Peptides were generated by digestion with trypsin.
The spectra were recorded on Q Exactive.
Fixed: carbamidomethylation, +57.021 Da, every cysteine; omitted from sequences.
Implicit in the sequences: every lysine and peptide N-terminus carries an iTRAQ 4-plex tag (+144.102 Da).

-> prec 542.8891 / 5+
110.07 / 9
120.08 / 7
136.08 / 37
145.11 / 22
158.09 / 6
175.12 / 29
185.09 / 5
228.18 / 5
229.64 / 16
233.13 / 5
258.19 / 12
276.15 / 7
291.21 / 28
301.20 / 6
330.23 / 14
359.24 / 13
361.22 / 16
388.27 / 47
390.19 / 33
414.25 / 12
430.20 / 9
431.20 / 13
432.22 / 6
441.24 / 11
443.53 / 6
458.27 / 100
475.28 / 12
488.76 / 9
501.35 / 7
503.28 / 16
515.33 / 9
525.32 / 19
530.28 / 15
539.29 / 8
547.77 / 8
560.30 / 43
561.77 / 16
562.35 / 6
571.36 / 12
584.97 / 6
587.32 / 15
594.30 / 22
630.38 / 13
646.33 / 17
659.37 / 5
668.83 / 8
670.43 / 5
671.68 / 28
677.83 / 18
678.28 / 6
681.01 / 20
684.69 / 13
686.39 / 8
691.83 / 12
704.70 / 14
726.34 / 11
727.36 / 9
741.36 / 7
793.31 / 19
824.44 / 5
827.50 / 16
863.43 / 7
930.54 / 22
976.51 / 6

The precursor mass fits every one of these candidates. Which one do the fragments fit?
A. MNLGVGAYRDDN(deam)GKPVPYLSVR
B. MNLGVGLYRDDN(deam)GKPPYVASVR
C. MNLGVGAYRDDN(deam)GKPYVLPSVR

It is C, MNLGVGAYRDDN(deam)GKPYVLPSVR.

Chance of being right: 98%
Interpreted peaks: 458.27 y4, 560.30 b4, 136.08 immonium Y, 390.19 b2, 175.12 y1, 145.11 whole tag, 930.54 y8, 594.30 b14^3, 681.01 b16^3, 229.64 y4^2, 503.28 b3, 361.22 y3, 330.23 internal GK, 630.38 y10^2, 684.69 y17^3, 475.28 a3, 571.36 y5, 726.34 b12^2, 441.24 y4-17, 539.29 p-18^5, 668.83 b11^2, 276.15 b1, 158.09 y1-17, 670.43 y6, 185.09 internal PS, 659.37 b5